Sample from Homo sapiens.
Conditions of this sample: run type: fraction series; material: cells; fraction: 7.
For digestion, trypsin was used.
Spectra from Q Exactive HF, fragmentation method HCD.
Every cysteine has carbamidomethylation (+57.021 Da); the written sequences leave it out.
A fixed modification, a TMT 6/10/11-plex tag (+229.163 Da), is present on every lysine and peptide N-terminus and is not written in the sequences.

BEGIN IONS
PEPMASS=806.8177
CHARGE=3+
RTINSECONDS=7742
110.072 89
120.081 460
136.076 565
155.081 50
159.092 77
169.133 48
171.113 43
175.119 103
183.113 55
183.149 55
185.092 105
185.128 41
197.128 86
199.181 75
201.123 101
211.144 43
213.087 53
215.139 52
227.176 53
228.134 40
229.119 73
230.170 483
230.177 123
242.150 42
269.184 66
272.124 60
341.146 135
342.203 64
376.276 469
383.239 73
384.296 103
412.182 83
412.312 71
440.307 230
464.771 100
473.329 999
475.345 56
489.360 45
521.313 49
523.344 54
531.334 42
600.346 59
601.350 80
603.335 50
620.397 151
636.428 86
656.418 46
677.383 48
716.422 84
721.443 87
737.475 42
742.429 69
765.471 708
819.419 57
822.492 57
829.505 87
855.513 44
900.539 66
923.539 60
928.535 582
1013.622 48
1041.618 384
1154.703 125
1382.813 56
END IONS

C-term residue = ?
Lysine (K).

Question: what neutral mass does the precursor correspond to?
Take the m/z, subtract 1.00728, multiply what remains by 3, and you get 2417.431 Da.

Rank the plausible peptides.
PLPVEYLIIDITTTFPK
Probability correct: 0.99

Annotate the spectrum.
120.081,immonium F
136.076,immonium Y
169.133,int(PV-CO)
183.149,int(LP-CO)
197.128,int(PV)
199.181,int(LI-CO)
201.123,int(VE-CO)
211.144,int(LP)
215.139,int(IT)
227.176,int(LI)
229.119,int(VE)
230.170,intact tag
342.203,int(IID)
376.276,y1
412.312,a2
440.307,b2
473.329,y2
620.397,y3
636.428,b4
721.443,y4
737.475,a5
765.471,b5
822.492,y5
900.539,a6
923.539,y6
928.535,b6
1013.622,a7
1041.618,b7
1154.703,b8
1382.813,b10

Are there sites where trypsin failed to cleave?
Zero missed sites.

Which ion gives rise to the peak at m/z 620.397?
Ion y3 is the peak at m/z 620.397: the last 3 residues (FPK), charge 1+.

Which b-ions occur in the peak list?
b2, b4, b5, b6, b7, b8 and b10.